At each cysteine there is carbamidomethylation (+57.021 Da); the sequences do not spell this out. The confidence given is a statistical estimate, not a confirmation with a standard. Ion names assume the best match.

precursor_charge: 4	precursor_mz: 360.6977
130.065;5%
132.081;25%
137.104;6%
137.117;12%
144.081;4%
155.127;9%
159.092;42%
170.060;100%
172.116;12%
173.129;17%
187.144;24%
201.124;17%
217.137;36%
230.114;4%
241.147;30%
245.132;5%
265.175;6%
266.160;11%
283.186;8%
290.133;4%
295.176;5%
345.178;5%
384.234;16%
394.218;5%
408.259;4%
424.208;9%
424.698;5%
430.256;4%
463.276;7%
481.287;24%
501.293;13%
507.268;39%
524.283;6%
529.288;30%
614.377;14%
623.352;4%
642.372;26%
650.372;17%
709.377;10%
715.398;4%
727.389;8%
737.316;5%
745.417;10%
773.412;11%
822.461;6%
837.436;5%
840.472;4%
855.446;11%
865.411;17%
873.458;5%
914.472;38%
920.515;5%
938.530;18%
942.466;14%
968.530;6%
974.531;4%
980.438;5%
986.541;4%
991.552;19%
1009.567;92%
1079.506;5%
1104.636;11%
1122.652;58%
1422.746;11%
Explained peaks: y1 155.127, y2 283.186, y3 384.234, y4 481.287, y4++ 241.147, y6 715.398, y8 938.530, y9 1009.567, y10 1122.652, y1-H2O 137.117, y2-H2O 265.175, y2-NH3 266.160, y4-H2O 463.276, y8-H2O 920.515, y9-H2O 991.552, y10-H2O 1104.636, b8-NH3 942.466, a2 290.133, internal AGR[Label:13C(6)15N(4)] 295.176, internal LAGR[Label:13C(6)15N(4)] 408.259, Imm-W 159.092
Peptide matches:
1. WMLAGR[Label:13C(6)15N(4)]PHPTQK[Label:13C(6)15N(2)]: 0.99
PTMs: a heavy SILAC label on R6 and a heavy SILAC label on K12; Elemental formula: C52[13C]12H100N14[15N]6O15S; Theoretical neutral mass: 1438.7622 Da; Precursor error: -0.4 ppm; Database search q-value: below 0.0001; Order not fixed by the main ion series: W1-M2, G5-R6, P7-H8

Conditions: The sample analysed here came from Homo sapiens. Sample conditions: strain: Jurkat T cells with heavy-labelled Raji B cells; material: PD-1-OST affinity-purified complexes from cell lysate; extract: Strep-Tactin affinity purification. The sample was digested using trypsin. Run on Orbitrap Fusion Lumos. The peak lists were processed by MaxQuant, which moves fragments of known charge to their 1+ m/z.